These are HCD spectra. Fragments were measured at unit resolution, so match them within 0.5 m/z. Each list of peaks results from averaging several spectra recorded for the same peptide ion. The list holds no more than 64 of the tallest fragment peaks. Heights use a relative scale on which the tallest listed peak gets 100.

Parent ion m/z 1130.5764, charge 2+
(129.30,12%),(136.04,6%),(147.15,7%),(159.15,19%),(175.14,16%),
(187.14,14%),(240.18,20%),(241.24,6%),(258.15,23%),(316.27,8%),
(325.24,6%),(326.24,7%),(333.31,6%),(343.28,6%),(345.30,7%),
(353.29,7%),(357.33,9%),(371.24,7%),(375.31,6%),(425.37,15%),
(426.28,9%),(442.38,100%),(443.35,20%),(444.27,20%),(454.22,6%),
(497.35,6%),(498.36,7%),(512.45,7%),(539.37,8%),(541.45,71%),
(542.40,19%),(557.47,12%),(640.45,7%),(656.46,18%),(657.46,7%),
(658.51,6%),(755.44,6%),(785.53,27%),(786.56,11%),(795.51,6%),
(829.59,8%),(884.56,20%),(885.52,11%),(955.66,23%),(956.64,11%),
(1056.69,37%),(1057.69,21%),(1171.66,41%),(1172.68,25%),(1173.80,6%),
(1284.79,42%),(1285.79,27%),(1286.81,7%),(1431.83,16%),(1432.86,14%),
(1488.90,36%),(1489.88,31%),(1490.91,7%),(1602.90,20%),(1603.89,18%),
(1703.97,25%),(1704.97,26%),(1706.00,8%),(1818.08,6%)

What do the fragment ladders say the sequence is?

The neutral mass is 2259.138 Da for the 2+ precursor at m/z 1130.5764.

y ladder, read from the C-terminal end, beginning with water plus a proton (19.018):
y1 175.14: +156.12 = R
y3 345.30: +170.16 = a gap, perhaps A + V, or G + L/I
y4 442.38: +97.08 = P
y5 541.45: +99.07 = V
y6 656.46: +115.01 = D
y7 785.53: +129.07 = E
y8 884.56: +99.03 = V
y9 955.66: +71.10 = A
y10 1056.69: +101.03 = T
y11 1171.66: +114.97 = D
y12 1284.79: +113.13 = L/I
y13 1431.83: +147.04 = F
y14 1488.90: +57.07 = G
y15 1602.90: +114.00 = N
y16 1703.97: +101.07 = T
Remaining mass between the last y ion and MH+: 556.18 = unidentified residues

From a start of one proton (1.007), the b ions read from the N-terminal end:
b? 187.14: +186.13 = a gap, perhaps W, or A + D, or E + G, or S + V
b? 316.27: +129.13 = E
b? 444.27: +128.00 = K/Q
b? 557.47: +113.20 = L/I
b? 829.59: +272.12 = unidentified residues

Putting the steps together: <gap 186.13>E(K/Q)LTNGFLDTAVEDVP<gap 170.16>R. This is not a full sequence. L is written for L/I.

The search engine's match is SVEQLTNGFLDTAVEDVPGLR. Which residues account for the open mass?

The gap of 186.13 is SV, calculated 186.100.
The gap of 170.16 is GL, calculated 170.106.
Whole peptide: calculated 2259.138 Da, measured 2259.138.

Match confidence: 99%
Assigned peaks: 159.15 = a2, 175.14 = y1, 187.14 = b2, 316.27 = b3, 345.30 = y3, 425.37 = y4-NH3, 442.38 = y4, 443.35 = y4 iso1, 444.27 = b4, 539.37 = b5-H2O, 541.45 = y5, 542.40 = y5 iso1, 557.47 = b5, 640.45 = b6-H2O, 656.46 = y6, 657.46 = y6 iso1, 755.44 = b7-NH3, 785.53 = y7, 786.56 = y7 iso1, 829.59 = b8, 884.56 = y8, 885.52 = y8 iso1, 955.66 = y9, 956.64 = y9 iso1, 1056.69 = y10, 1057.69 = y10 iso1, 1171.66 = y11, 1172.68 = y11 iso1, 1284.79 = y12, 1285.79 = y12 iso1, 1431.83 = y13, 1432.86 = y13 iso1, 1488.90 = y14, 1489.88 = y14 iso1, 1602.90 = y15, 1603.89 = y15 iso1, 1703.97 = y16, 1704.97 = y16 iso1